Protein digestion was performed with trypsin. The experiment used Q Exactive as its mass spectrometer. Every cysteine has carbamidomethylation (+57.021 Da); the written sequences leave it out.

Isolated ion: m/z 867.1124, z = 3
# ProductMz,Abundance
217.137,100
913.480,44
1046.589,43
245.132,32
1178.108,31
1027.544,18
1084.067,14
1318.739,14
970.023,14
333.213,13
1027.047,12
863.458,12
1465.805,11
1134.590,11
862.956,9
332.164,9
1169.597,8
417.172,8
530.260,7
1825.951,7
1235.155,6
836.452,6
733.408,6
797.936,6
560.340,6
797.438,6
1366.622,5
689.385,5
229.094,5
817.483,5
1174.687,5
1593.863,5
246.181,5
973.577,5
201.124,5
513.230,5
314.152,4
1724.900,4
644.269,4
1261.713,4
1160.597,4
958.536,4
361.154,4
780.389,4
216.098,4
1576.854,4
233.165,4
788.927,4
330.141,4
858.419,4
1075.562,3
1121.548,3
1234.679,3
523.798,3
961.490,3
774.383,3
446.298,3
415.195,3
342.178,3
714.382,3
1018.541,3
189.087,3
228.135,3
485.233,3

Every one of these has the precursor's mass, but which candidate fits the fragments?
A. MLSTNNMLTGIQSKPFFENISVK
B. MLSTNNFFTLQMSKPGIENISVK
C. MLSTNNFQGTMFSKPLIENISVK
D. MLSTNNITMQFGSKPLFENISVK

D, i.e. MLSTNNITMQFGSKPLFENISVK. The counts of b and y ions that match are 16 for A, 14 for B, 13 for C and 27 for D.

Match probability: 0.99
Peaks accounted for:
* 189.087 = internal ST
* 201.124 = internal LS
* 216.098 = internal TN
* 217.137 = a2
* 228.135 = internal NI
* 229.094 = internal NN
* 245.132 = b2
* 246.181 = y2
* 314.152 = b3-H2O
* 330.141 = internal TNN
* 332.164 = b3
* 333.213 = y3
* 342.178 = internal NNI
* 361.154 = internal TMQ
* 417.172 = internal STNN
* 446.298 = y4
* 523.798 = y9 2+
* 560.340 = y5
* 644.269 = b6-NH3
* 689.385 = y6
* 714.382 = internal PLFENI
* 733.408 = y13 2+
* 774.383 = b7
* 788.927 = y14-NH3 2+
* 797.438 = y14 2+
* 797.936 = y14 2+ isotope
* 836.452 = y7
* 862.956 = y15 2+
* 863.458 = y15 2+ isotope
* 913.480 = y16 2+
* 970.023 = y17 2+
* 1027.047 = y18 2+
* 1027.544 = y18 2+ isotope
* 1046.589 = y9
* 1075.562 = y19-NH3 2+
* 1084.067 = y19 2+
* 1134.590 = y20 2+
* 1169.597 = y21-NH3 2+
* 1174.687 = y10
* 1178.108 = y21 2+
* 1261.713 = y11
* 1318.739 = y12
* 1465.805 = y13
* 1593.863 = y14
* 1724.900 = y15
* 1825.951 = y16